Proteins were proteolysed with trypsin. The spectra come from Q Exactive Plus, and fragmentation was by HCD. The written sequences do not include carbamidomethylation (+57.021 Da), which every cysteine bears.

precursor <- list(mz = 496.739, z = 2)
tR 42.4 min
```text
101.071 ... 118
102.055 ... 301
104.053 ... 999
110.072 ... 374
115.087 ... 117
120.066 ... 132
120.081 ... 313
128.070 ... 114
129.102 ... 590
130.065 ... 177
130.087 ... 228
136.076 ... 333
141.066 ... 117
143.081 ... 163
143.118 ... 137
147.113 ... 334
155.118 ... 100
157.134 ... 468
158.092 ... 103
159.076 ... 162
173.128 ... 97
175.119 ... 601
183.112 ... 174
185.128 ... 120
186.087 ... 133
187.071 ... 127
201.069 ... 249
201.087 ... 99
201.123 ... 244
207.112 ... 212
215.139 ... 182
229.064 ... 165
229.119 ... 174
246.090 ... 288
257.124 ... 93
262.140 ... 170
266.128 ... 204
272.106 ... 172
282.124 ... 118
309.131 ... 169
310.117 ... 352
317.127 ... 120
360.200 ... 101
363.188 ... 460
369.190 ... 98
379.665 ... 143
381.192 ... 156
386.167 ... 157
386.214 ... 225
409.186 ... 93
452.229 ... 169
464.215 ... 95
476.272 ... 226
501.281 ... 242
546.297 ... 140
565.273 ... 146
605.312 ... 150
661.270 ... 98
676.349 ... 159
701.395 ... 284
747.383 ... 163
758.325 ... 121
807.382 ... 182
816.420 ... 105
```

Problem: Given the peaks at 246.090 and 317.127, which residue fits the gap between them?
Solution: With a residue mass of 71.037, alanine (A) matches the gap of 71.037.

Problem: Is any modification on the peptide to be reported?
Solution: The answer is no.

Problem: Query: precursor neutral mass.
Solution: It comes to 991.463 Da, via (m/z − 1.00728) × 2.

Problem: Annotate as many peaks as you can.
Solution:
| m/z | ion |
|---|---|
| 147.113 | y1 |
| 262.140 | y2 |
| 363.188 | y3 |
| 476.272 | y4 |
| 605.312 | y5 |
| 676.349 | y6 |
| 747.383 | y7 |
| 246.090 | b2 |
| 317.127 | b3 |
| 129.102 | y1-18 |
| 130.087 | y1-17 |
| 229.064 | b2-17 |
| 257.124 | int NAA |
| 386.167 | int NAAE |
| 102.055 | imm(E) |
| 104.053 | imm(M) |

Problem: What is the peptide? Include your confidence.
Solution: MNAAEITDK (prob. 0.99)

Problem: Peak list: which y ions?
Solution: y1, y2, y3, y4, y5, y6 and y7.